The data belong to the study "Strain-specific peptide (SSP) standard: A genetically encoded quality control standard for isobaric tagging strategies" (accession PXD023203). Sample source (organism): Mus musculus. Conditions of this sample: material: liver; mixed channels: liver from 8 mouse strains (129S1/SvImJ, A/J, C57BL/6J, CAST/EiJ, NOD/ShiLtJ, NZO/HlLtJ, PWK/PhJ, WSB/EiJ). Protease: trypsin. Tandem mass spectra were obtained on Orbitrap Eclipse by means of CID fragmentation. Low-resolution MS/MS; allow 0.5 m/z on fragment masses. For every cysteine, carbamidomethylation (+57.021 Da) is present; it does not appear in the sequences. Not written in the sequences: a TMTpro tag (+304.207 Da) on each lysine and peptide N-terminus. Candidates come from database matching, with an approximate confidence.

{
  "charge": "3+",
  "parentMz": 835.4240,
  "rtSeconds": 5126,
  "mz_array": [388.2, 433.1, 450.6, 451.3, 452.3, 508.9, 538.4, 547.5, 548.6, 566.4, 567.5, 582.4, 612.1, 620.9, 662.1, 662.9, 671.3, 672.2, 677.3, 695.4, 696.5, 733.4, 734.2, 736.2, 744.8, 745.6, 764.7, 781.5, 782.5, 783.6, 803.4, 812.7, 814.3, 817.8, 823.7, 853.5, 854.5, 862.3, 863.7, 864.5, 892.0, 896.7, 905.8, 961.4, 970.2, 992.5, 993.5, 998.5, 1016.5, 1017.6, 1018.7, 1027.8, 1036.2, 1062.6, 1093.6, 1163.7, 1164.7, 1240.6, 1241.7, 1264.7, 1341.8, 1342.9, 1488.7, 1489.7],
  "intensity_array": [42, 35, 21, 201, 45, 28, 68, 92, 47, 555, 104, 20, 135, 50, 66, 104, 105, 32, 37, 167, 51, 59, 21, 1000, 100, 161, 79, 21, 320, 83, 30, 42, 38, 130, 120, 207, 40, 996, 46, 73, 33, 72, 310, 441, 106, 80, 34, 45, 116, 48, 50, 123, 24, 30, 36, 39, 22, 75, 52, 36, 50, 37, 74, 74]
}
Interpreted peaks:
- 451.3: y1 +K
- 566.4: y2 +D
- 695.4: y3 +E
- 782.5: y4 +S
- 853.5: y5 +A
- 1016.5: y6 +Y
- 508.9: y6++
- 1163.7: y7 +F
- 582.4: y7++
- 1264.7: y8 +T
- 733.4: b5
- 864.5: b6 +M
- 992.5: b7 +Q
- 1093.6: b8 +T
- 547.5: b8++
- 1240.6: b9 +F
- 620.9: b9++
- 1341.8: b10 +T
- 671.3: b10++
- 1488.7: b11 +F
- 744.8: b11++
- 862.3: b13++ +YA
- 905.8: b14++ +S
- 970.2: b15++ +E
- 677.3: y3-H2O
- 998.5: y6-H2O
- 538.4: b8-H2O++
- 612.1: b9-H2O++
- 736.2: b11-H2O++
- 961.4: b15-H2O++
- 1027.8: b16++ or y15-H2O++
- 452.3: y1 isotope
- 567.5: y2 isotope
- 696.5: y3 isotope
- 734.2: b5 isotope
- 783.6: y4 isotope
- 854.5: y5 isotope
- 993.5: b7 isotope
- 1017.6: y6 isotope
- 1164.7: y7 isotope
- 1241.7: b9 isotope
- 1342.9: b10 isotope
- 1489.7: b11 isotope
Rank 1: AGSNVMQTFTFYASEDK
Assignment confidence: 99%
Other contenders: -
Formula: C99[13C]14H172N22[15N]4O35S; Mass error: -1.9 ppm; Backbone bonds with an ion: 12 of 16